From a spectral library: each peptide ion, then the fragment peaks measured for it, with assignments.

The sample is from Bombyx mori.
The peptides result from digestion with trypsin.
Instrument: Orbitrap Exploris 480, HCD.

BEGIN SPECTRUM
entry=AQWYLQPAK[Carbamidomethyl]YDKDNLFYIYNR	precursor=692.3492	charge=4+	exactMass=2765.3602
Peak m/z | I | ion
:-: | :-: | :-:
199.1091 | 119 | 
199.1813 | 109 | 
200.1037 | 999 | b2+
200.1389 | 268 | internal NL-CO
227.1033 | 167 | 
228.1347 | 199 | internal NL
242.1507 | 233 | internal LQ
244.1642 | 116 | 
249.1602 | 361 | 
277.1526 | 134 | 
305.1288 | 247 | 
322.1559 | 796 | internal WY-CO
350.1507 | 572 | internal WY
354.2165 | 157 | internal PAK[Carbamidomethyl]
405.2138 | 116 | internal YLQ
452.2266 | 441 | y3+
461.1840 | 156 | 
463.2361 | 174 | internal WYL
565.3096 | 574 | y4+
632.3064 | 150 | internal PAK[Carbamidomethyl]YD
635.8148 | 154 | 
728.3753 | 836 | y5+
857.4178 | 110 | 
875.4424 | 779 | y6+
881.4089 | 141 | b14-NH3++
904.9553 | 154 | y13++
940.4762 | 119 | y14++
980.4888 | 175 | y15-NH3++
988.5060 | 131 | 
989.0004 | 933 | y15++
1028.4752 | 205 | 
1044.0463 | 133 | 
1044.5232 | 466 | y16-NH3++
1102.5651 | 368 | y8+
1110.0702 | 143 | 
1157.5200 | 128 | 
1217.5966 | 222 | y9+
1345.7000 | 159 | y10+
1460.7271 | 162 | y11+
1623.7905 | 181 | y12+
END SPECTRUM
Confidence: 85%

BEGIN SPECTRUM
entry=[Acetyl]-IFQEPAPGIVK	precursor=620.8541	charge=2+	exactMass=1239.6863
Peak m/z | I | ion
:-: | :-: | :-:
129.1021 | 253 | y1-H2O+
130.0866 | 76 | y1-NH3+
136.0758 | 191 | 
147.1134 | 146 | y1+
155.0820 | 90 | internal PG
162.0918 | 151 | 
175.1193 | 116 | 
215.1395 | 275 | 
229.1727 | 154 | 
240.1709 | 105 | 
244.1309 | 78 | 
246.1821 | 154 | y2+
247.1804 | 78 | 
257.1666 | 169 | 
258.1088 | 158 | internal QE
261.1602 | 83 | 
268.1666 | 231 | internal PGI
275.1761 | 688 | a2+
276.1346 | 111 | internal FQ
285.1628 | 194 | b2-H2O+
303.1712 | 304 | b2+
315.2022 | 73 | 
323.1711 | 83 | internal PAPG
367.2352 | 160 | internal PGIV
408.2622 | 83 | 
431.2314 | 142 | b3+
436.2568 | 155 | internal PAPGI
513.3410 | 999 | y5+
535.3309 | 111 | 
584.3837 | 113 | y6+
681.4315 | 897 | y7+
792.4635 | 191 | y8-H2O+
810.4732 | 188 | y8+
839.5621 | 108 | 
894.4684 | 139 | 
920.5192 | 82 | y9-H2O+
921.5087 | 251 | y9-NH3+
938.5353 | 187 | y9+
1025.5217 | 85 | 
1085.6079 | 95 | y10+
END SPECTRUM
Confidence: 85%

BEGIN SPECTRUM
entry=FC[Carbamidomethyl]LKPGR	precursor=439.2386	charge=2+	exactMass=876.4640
Peak m/z | I | ion
:-: | :-: | :-:
110.0716 | 87 | 
120.0811 | 999 | imm F
129.1026 | 435 | 
130.0867 | 66 | 
133.0434 | 57 | imm C(cam)
136.0760 | 289 | 
147.1132 | 126 | 
165.1027 | 546 | 
175.1195 | 272 | y1+
191.1185 | 93 | 
226.1556 | 43 | internal KP
229.0939 | 65 | 
232.1413 | 62 | y2+
242.1864 | 63 | internal LK
244.1660 | 178 | 
246.1278 | 149 | internal C[Carbamidomethyl]L-CO
249.1606 | 43 | 
274.1229 | 56 | internal C[Carbamidomethyl]L
280.1120 | 99 | a2+
291.0804 | 88 | 
308.1072 | 306 | b2+
312.1674 | 122 | y3-NH3+
329.1941 | 680 | y3+
330.1931 | 97 | 
356.7021 | 42 | 
357.1942 | 63 | y6-NH3++
365.7061 | 385 | y6++
451.2694 | 73 | 
457.2894 | 438 | y4+
461.2495 | 50 | 
550.3364 | 128 | 
563.2958 | 89 | 
570.3738 | 789 | y5+
603.3103 | 99 | 
618.3262 | 102 | 
635.2784 | 216 | 
649.4059 | 53 | 
730.4053 | 250 | y6+
765.3869 | 44 | 
766.3757 | 52 | 
END SPECTRUM
Confidence: 99%

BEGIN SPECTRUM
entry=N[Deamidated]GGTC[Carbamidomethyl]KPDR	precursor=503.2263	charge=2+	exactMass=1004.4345
Peak m/z | I | ion
:-: | :-: | :-:
110.0717 | 161 | 
129.1025 | 563 | 
130.0867 | 120 | 
133.0437 | 76 | imm C(cam)
147.1134 | 260 | 
149.0453 | 537 | 
167.0562 | 329 | 
173.0563 | 136 | b2+
175.1194 | 637 | y1+
201.1239 | 79 | 
204.1349 | 159 | 
218.1512 | 76 | 
229.1293 | 93 | 
230.0782 | 102 | b3+
244.1674 | 158 | 
258.1466 | 132 | 
275.1726 | 133 | 
281.0513 | 373 | 
289.1332 | 102 | 
295.1055 | 107 | 
299.0624 | 999 | 
313.1136 | 90 | b4-H2O+
344.9772 | 347 | 
359.0309 | 143 | 
374.1586 | 91 | 
387.2012 | 533 | y3+
388.6898 | 168 | y6++
408.1987 | 84 | y7-H2O++
415.0385 | 429 | 
417.7029 | 82 | 
432.1636 | 96 | 
436.7053 | 122 | y8-H2O++
445.7127 | 272 | y8++
459.2454 | 79 | 
485.2770 | 209 | 
486.2514 | 144 | 
494.2203 | 223 | precursor-H2O++
515.2963 | 195 | y4+
675.3263 | 339 | y5+
776.3756 | 95 | y6+
END SPECTRUM
Confidence: 99%